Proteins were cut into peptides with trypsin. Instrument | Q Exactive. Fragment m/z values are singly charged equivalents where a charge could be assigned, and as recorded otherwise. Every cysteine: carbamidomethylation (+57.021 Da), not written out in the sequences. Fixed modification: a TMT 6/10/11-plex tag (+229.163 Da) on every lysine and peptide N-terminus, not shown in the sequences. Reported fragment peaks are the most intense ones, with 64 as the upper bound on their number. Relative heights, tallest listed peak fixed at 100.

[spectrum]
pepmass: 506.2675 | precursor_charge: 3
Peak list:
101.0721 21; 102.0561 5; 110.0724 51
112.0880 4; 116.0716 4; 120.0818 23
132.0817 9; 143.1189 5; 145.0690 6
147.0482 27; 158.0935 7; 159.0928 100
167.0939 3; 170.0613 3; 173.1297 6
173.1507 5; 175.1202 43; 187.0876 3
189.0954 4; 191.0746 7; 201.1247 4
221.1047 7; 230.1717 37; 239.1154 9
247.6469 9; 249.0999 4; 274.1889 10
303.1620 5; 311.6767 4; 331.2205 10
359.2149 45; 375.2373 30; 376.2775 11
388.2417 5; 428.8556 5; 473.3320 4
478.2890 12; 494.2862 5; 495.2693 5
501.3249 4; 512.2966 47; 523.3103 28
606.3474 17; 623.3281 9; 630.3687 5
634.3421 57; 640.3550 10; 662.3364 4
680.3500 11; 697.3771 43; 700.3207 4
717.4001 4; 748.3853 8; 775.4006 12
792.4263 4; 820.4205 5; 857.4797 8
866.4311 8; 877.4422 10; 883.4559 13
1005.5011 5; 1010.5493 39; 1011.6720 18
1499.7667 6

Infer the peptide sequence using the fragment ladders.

Taking the precursor at m/z 506.2675 with its charge of 3+, we get a neutral mass of 1515.781 Da.

From a start of water plus a proton (19.018), the y ions read from the C-terminal end:
y1 175.1202: +156.1024 = R
y2 274.1889: +99.0687 = V
y3 375.2373: +101.0484 = T
y4 512.2966: +137.0593 = H
y5 640.3550: +128.0584 = Q
y6 697.3771: +57.0221 = G
y7 883.4559: +186.0788 = W
Subtracting the last y ion from MH+: 633.33 = a stretch of undetermined residues

The b ladder begins at 1.007 (a proton) and is read from the N-terminus:
b1 359.2149: +358.2076 = E with the terminal +229.16
b3 634.3421: +275.1272 = a gap, perhaps F + Q
b4 820.4205: +186.0784 = W
b5 877.4422: +57.0217 = G
b6 1005.5011: +128.0589 = Q

So far the sequence reads E{275.1272}WGQHTVR, with masses in place of the unread parts.

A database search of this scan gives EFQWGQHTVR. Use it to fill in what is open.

FQ weighs 275.127, for the gap of 275.1272.
Its calculated mass is 1515.779 Da, and the precursor gives 1515.781.

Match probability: 99%
Annotated peaks: {"101.0721": "immonium Q", "102.0561": "immonium E", "110.0724": "immonium H", "112.0880": "immonium R-NH3", "120.0818": "immonium F", "158.0935": "y1-NH3", "159.0928": "immonium W", "173.1297": "internal TV-CO", "175.1202": "y1", "201.1247": "internal TV", "221.1047": "internal HT-H2O", "230.1717": "cleaved tag", "239.1154": "internal HT", "247.6469": "y4-H2O++", "274.1889": "y2", "311.6767": "y5-H2O++", "331.2205": "a1", "359.2149": "b1", "375.2373": "y3", "478.2890": "a2", "494.2862": "y4-H2O", "495.2693": "y4-NH3", "512.2966": "y4", "606.3474": "a3", "623.3281": "y5-NH3", "634.3421": "b3", "640.3550": "y5", "680.3500": "y6-NH3", "697.3771": "y6", "792.4263": "a4", "820.4205": "b4", "866.4311": "y7-NH3", "877.4422": "b5", "883.4559": "y7", "1005.5011": "b6"}